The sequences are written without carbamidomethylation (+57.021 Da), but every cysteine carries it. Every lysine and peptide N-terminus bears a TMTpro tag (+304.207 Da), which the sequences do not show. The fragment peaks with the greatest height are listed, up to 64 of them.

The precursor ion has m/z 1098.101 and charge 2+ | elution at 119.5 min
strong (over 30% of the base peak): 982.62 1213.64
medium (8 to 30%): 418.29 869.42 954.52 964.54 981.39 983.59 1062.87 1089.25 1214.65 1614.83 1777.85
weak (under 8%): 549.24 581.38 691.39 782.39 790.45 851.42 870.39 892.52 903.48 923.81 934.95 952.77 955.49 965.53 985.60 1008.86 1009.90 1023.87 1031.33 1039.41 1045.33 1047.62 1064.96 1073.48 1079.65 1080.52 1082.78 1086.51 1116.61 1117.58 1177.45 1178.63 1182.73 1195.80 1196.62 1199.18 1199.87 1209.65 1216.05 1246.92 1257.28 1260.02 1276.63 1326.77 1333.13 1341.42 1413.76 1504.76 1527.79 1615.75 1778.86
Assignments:
549.24: y5+
691.39: y7+
790.45: y8+
1116.61: y12+
1213.64: y13+
1326.77: y14+
1413.76: y15+
1527.79: y16+
1614.83: y17+
1777.85: y18+
418.29: b1+
581.38: b2+
782.39: b4+
869.42: b5+
982.62: b6+
1079.65: b7+
1504.76: b12+
851.42: b5-H2O+
964.54: b6-H2O+
954.52: a6+
1089.25: parent-H2O++
870.39: b5+ 13C
983.59: b6+ 13C
1117.58: y12+ 13C
1214.65: y13+ 13C
1615.75: y17+ 13C
1778.86: y18+ 13C
Top hit: IYSNSLPPSAAVAASSSLR
Match confidence: confident, 99%
PTMs: only the fixed ones | Elemental formula: C90[13C]7H160N24[15N]2O31

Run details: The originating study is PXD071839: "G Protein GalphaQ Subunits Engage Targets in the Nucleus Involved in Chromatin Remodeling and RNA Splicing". The sample derives from Homo sapiens. Sample conditions: strain: HEK293A; material: cells; extract: streptavidin pulldown of biotinylated proteins; multiplexed conditions: Galphaq(Q209L)-TurboID, Galphaq(wild type)-TurboID, TurboID-CaaX control. The protein sample was treated with trypsin for digestion. Instrument: Orbitrap Fusion; fragmentation: CID. Fragments were measured at unit resolution, so match them within 0.5 m/z.